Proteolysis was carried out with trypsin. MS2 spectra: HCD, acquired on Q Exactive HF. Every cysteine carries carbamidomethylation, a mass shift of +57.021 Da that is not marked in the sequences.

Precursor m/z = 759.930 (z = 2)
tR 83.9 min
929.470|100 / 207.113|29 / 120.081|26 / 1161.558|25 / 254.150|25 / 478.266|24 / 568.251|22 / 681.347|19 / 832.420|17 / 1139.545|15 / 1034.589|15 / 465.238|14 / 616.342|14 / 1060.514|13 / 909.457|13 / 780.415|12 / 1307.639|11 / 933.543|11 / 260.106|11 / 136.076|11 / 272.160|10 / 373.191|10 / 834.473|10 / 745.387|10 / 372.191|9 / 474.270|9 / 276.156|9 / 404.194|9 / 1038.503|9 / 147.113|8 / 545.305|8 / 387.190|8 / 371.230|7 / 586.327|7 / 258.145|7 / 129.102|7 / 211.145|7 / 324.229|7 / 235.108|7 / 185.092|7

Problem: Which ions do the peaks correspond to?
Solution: 147.113 = y_1 +K; 478.266 = y_4 +PSF; 834.473 = y_7 +DKL; 933.543 = y_8 +V; 1034.589 = y_9 +T; 372.191 = b_3 +(-17.03)-QLF; 586.327 = b_5 +LT; 129.102 = y_1-H2O; 207.113 = b_2-H2O; 120.081 = imm(F)

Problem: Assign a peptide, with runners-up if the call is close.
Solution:
1) (-17.03)-QLFLTVDKLPSFK, probability 0.99
Likely interfering peptide: SFGGMPILTTITMPSEAAGIER, charge 3, m/z 760.38; its peaks: 235.108 = b_2; 474.270 = y_4; 545.305 = y_5; 616.342 = y_6; 745.387 = y_7; 832.420 = y_8; 929.470 = y_9; 1060.514 = y_10; 1161.558 = y_11